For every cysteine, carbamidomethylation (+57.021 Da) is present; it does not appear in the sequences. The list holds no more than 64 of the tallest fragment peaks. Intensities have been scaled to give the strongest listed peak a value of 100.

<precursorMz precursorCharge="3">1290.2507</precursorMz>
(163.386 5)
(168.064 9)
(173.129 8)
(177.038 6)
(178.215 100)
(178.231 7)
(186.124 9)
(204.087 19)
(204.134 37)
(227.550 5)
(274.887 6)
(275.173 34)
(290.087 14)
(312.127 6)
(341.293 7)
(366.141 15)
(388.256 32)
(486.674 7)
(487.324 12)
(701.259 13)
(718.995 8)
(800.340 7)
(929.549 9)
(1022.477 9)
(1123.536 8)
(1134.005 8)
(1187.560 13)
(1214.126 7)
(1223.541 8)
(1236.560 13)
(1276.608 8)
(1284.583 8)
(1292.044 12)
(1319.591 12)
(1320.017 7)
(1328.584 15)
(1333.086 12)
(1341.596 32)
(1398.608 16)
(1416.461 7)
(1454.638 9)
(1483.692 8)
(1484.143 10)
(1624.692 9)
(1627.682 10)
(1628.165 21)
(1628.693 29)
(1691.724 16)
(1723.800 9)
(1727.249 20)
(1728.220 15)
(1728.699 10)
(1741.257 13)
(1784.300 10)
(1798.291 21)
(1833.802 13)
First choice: SITCSENRTWYPEVPRCEWETPEGCEQVLAGK, probability 0.90
Modified residues: only the fixed ones
Explained intensity: 39%
Bonds covered: 12 of 31
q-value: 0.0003
Measured neutral mass: 3867.730 Da
Annotated peaks:
- 173.129: a2
- 186.124: y2-H2O
- 204.134: y2
- 275.173: y3
- 388.256: y4
- 487.324: y5
- 701.259: internal PEGCEQ
- 1187.560: y11
- 1223.541: y30+++
- 1284.583: prec-NH3+++
- 1333.086: b21-NH3++
- 1341.596: b21++
- 1398.608: b11
- 1454.638: b23++
- 1624.692: b13
- 1627.682: b26++
- 1691.724: b27++
- 1723.800: b14
- 1741.257: b28++
- 1784.300: y29++

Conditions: The biological source of the sample is Macaca mulatta. Cleavage enzyme: trypsin. MS/MS on Orbitrap Fusion Lumos, fragmentation by HCD.